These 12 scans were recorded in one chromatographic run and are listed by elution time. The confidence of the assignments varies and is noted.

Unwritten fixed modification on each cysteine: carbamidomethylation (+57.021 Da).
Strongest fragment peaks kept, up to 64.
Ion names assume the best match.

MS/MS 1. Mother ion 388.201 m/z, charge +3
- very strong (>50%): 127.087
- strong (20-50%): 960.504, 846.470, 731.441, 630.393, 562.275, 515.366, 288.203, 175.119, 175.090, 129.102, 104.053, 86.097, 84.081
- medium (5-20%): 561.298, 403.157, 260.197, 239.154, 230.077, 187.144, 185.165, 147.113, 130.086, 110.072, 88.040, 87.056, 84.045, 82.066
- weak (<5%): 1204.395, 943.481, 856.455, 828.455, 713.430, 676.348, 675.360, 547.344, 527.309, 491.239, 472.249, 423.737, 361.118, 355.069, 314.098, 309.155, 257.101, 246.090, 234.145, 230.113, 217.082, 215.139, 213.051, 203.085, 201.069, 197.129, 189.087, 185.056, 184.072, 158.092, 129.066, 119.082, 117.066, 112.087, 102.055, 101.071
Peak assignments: 84.081 immonium K-NH3, 86.097 immonium L/I, 87.056 immonium N, 88.040 immonium D, 104.053 immonium M, 112.087 immonium R-NH3, 158.092 y1-NH3, 175.090 a2, 175.119 y1, 189.087 int DT-CO, 203.085 b2, 217.082 int DT, 230.077 int ND, 246.090 int MN, 288.203 y2, 361.118 int MND, 423.737 y7²⁺, 472.249 y8-NH3²⁺, 515.366 y4, 630.393 y5, 713.430 y6-H2O, 731.441 y6, 828.455 y7-H2O, 846.470 y7, 943.481 y8-NH3, 960.504 y8
Potential peptides: {"AMNDTDKVLR": "firm, 99%"}
Formula: C47H83N15O17S
Source protein: DUF3800 domain-containing protein (G4LX23)

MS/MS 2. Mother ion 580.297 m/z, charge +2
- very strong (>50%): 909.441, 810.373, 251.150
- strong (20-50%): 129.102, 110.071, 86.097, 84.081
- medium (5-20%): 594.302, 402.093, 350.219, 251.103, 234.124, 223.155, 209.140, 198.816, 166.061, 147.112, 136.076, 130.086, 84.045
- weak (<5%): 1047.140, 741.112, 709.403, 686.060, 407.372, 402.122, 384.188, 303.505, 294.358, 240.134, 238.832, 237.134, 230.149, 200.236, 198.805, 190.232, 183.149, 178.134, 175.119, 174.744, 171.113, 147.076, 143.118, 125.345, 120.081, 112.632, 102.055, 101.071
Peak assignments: 84.045 immonium E-H2O, 86.097 immonium L/I, 101.071 immonium Q, 102.055 immonium E, 110.071 immonium H, 120.081 immonium F, 175.119 y1, 209.140 int HV-CO, 223.155 a2, 237.134 int HV, 251.150 b2, 350.219 b3, 594.302 y5, 810.373 y7, 909.441 y8
Potential peptides: {"LHVSEFQGSR": "good, 90%"}
Formula: C50H78N16O16

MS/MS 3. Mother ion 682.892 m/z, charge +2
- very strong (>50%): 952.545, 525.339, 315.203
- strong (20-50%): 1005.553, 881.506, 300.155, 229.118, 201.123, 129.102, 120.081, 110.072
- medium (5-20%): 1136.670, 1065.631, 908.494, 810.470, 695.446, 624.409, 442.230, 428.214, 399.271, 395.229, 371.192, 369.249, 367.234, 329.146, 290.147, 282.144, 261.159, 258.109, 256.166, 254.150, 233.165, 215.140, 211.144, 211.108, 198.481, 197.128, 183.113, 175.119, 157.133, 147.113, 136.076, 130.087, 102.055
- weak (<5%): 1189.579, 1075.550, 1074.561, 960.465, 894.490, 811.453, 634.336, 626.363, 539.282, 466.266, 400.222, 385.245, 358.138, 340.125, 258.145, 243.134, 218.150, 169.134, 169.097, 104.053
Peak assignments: 102.055 a1, 129.102 y1-H2O, 130.087 y1-NH3, 147.113 y1, 169.097 int PA, 169.134 int VP-CO, 197.128 int VP, 201.123 a2, 211.108 b2-H2O, 211.144 int PL, 218.150 y2, 229.118 b2, 256.166 int AIA, 258.109 int AAD, 282.144 b3-H2O, 300.155 b3, 315.203 y3, 329.146 int AADA, 371.192 int IAAD, 395.229 b4-H2O, 466.266 b5-H2O, 525.339 y5, 624.409 y6, 695.446 y7, 810.470 y8, 881.506 y9, 952.545 y10, 1065.631 y11, 1136.670 y12
Potential peptides: {"EVAIAADAVPLPAK": "firm, 99%"}
Formula: C62H105N15O19
Source protein: Putative talin (A0A3Q0KS78)

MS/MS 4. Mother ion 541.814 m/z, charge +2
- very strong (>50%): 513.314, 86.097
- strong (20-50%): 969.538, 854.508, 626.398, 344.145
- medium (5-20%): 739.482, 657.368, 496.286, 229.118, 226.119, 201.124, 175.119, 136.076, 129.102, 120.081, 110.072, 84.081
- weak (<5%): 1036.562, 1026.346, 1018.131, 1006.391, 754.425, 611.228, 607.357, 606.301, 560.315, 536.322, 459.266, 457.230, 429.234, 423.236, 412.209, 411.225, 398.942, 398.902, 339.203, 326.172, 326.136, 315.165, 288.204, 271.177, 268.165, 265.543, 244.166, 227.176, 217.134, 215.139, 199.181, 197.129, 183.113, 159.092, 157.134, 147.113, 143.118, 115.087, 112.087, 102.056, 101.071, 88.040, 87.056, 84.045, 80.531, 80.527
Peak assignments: 84.045 immonium Q-NH3, 86.097 immonium L/I, 88.040 immonium D, 101.071 immonium Q, 112.087 immonium R-NH3, 175.119 y1, 199.181 int LL-CO, 201.124 a2, 226.119 int PQ, 227.176 int LL, 229.118 b2, 271.177 y2-NH3, 288.204 y2, 326.136 b3-H2O, 339.203 int LPQ, 344.145 b3, 429.234 a4, 457.230 b4, 496.286 y4-NH3, 513.314 y4, 626.398 y5, 739.482 y6, 854.508 y7, 969.538 y8
Potential peptides: {"IDDLLPQIR": "firm, 99%"}
Formula: C48H83N13O15
Source protein: Signal recognition particle subunit SRP68 (G4VPU6)

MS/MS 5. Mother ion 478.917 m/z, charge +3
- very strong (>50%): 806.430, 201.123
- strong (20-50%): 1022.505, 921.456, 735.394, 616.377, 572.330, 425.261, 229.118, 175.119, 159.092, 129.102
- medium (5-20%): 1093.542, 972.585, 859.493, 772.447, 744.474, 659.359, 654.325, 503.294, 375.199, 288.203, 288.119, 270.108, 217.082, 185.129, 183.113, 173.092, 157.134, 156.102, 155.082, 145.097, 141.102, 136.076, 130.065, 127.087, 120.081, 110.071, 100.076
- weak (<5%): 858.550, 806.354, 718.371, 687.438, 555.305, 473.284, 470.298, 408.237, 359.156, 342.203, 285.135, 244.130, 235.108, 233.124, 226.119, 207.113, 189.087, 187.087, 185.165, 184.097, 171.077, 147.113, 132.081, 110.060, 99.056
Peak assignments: 110.071 immonium H, 120.081 immonium F, 136.076 immonium Y, 145.097 int AT-CO, 155.082 int AT-H2O, 157.134 int IA-CO, 173.092 int AT, 175.119 y1, 185.129 int IA, 189.087 int TD-CO, 201.123 a2, 207.113 int AY-CO, 217.082 int TD, 229.118 b2, 235.108 int AY, 270.108 int ATD-H2O, 285.135 int FH, 288.119 int ATD, 288.203 y2, 342.203 b3, 359.156 int ATDA, 408.237 y3-NH3, 425.261 y3, 555.305 y4-NH3, 572.330 y4, 718.371 y5-NH3, 735.394 y5, 806.430 y6, 921.456 y7, 1022.505 y8, 1093.542 y9
Potential peptides: {"DLIATDAYFHIR": "firm, 99%"}
Formula: C66H99N17O19

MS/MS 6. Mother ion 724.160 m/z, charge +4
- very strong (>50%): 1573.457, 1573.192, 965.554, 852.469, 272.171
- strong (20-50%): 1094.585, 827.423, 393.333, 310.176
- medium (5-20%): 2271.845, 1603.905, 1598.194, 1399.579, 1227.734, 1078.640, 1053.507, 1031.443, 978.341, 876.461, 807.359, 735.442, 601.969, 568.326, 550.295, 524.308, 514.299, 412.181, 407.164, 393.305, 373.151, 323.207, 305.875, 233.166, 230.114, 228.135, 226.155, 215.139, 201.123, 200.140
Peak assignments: 310.176 y2, 323.207 int PPK, 524.308 y4, 568.326 b5, 852.469 b8, 965.554 b9, 1078.640 b10
Potential peptides: {"GIIHFGINLIPPKPTTLTQNDVTIYK": "tentative, 60%"}

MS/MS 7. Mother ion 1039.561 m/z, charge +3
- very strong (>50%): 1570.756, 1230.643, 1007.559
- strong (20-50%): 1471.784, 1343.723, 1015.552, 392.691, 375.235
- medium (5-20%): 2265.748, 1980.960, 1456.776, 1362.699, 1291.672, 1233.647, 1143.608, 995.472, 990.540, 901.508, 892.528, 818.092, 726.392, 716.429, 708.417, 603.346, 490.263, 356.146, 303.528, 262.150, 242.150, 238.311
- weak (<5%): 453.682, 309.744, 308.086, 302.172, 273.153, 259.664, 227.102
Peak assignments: 227.102 int PE, 242.150 b2, 262.150 y2, 356.146 int PEE, 375.235 y3, 490.263 y4, 603.346 y5, 708.417 b6, 716.429 y6, 892.528 b8, 901.508 y8, 990.540 b9-NH3, 1007.559 b9, 1015.552 y9, 1143.608 y10, 1230.643 y11, 1233.647 b11, 1343.723 y12, 1362.699 b12, 1471.784 y13
Potential peptides: {"QLNRPVALDPEELGIQISQNGQILDISR": "firm, 99%"}
Formula: C134H226N40O45
Source protein: Ig-like domain-containing protein (A0A3Q0KRS0)

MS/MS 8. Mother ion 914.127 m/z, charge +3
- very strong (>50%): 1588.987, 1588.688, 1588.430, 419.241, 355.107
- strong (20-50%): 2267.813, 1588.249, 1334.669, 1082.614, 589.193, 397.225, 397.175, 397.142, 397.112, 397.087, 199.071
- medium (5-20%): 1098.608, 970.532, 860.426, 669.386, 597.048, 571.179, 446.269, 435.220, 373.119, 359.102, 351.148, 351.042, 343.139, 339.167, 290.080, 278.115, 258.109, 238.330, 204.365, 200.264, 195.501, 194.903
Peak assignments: 355.107 b3-H2O, 373.119 b3, 419.241 y3, 571.179 b5-H2O, 589.193 b5, 669.386 y5, 1082.614 y9
Potential peptides: {"[Gln->pyro-Glu]-QTCESWSLQELANKLNSVHIPFR": "tentative, 60%"}

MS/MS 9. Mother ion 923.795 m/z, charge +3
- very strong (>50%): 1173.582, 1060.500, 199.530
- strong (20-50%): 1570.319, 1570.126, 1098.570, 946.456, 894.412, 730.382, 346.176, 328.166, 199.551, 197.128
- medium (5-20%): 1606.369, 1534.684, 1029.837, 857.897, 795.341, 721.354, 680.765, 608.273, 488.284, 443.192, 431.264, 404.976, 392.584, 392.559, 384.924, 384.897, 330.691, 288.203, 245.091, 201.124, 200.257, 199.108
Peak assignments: 199.108 int PT, 201.124 int LS, 245.091 b2-H2O, 288.203 y2, 328.166 int PTF-H2O, 346.176 int PTF, 443.192 b4-H2O, 488.284 y4, 608.273 b5, 721.354 b6, 730.382 y6, 946.456 y8, 1060.500 y9, 1173.582 y10
Potential peptides: {"FDPTFIPGYSTGLSIINSEQNAELR": "good, 90%"}
Formula: C124H189N31O41
Source protein: Pre-mRNA-splicing factor SYF2 (G4VCS4)

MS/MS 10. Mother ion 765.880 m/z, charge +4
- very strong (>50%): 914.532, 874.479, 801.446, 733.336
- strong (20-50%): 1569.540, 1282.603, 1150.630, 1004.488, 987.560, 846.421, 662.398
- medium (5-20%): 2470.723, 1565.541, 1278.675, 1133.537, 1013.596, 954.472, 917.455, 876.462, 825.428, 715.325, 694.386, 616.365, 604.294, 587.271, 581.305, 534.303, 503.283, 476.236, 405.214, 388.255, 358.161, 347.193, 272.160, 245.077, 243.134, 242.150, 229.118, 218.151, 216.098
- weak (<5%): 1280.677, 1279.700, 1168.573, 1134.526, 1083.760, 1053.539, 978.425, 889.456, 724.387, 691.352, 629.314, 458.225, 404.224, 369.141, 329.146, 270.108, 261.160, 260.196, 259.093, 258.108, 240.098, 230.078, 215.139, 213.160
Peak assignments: 272.160 b3, 358.161 int LDE, 405.214 int LQY, 534.303 y4, 629.314 b6, 662.398 y5, 724.387 b7-H2O, 874.479 y7, 987.560 y8, 1150.630 y9, 1278.675 y10
Potential peptides: {"TAVLDELFTNSSDEFLQYLPDKPVYR": "good, 90%"}
Formula: C140H210N32O45
Source protein: Putative gelsolin (A0A3Q0KUI2)
Likely also present: DKSHLIMEVDNVLGQLDGALK, charge 3, m/z 765.74; its peaks: 260.196 y2, 388.255 y4, 503.283 y5, 581.305 b5, 616.365 y6, 694.386 b6, 801.446 y8, 825.428 b7, 914.532 y9, 954.472 b8, 1013.596 y10, 1053.539 b9, 1168.573 b10, 1282.603 b11

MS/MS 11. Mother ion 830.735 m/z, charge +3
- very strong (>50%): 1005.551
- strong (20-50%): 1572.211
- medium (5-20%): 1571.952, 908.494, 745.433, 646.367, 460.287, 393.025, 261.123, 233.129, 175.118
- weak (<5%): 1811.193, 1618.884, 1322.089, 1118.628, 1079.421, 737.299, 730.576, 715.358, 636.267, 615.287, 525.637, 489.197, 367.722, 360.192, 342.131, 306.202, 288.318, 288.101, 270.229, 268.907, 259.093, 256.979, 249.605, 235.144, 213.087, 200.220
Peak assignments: 175.118 y1, 213.087 int PD, 233.129 int PY-CO, 235.144 a2, 259.093 int EE, 261.123 int PY, 342.131 int PDE, 360.192 int PYV, 460.287 y4, 489.197 int PDEF, 636.267 int PDEFF, 646.367 y5, 737.299 b6, 745.433 y6, 908.494 y7, 1005.551 y8, 1118.628 y9
Potential peptides: {"YVEEESPDEFFIPYVWSVVR": "good, 90%"}
Formula: C119H164N24O35
Source protein: Dymeclin (A0A3Q0KI24)

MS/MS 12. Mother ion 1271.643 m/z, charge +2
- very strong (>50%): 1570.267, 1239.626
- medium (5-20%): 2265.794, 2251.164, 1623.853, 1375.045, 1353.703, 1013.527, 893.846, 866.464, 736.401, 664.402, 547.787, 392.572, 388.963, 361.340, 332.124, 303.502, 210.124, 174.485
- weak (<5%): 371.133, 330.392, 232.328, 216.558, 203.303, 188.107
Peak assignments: 664.402 y6, 866.464 y8, 1013.527 y9, 1239.626 y11, 1623.853 y15
Potential peptides: {"IQDSFAEQLASIPEFSDLGSIFK": "tentative, 60%"}

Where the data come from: The sample under study is from Schistosoma mansoni. The sample: material: esophageal fragment; time: adult, 45 days after mouse infection. Cleavage enzyme: trypsin.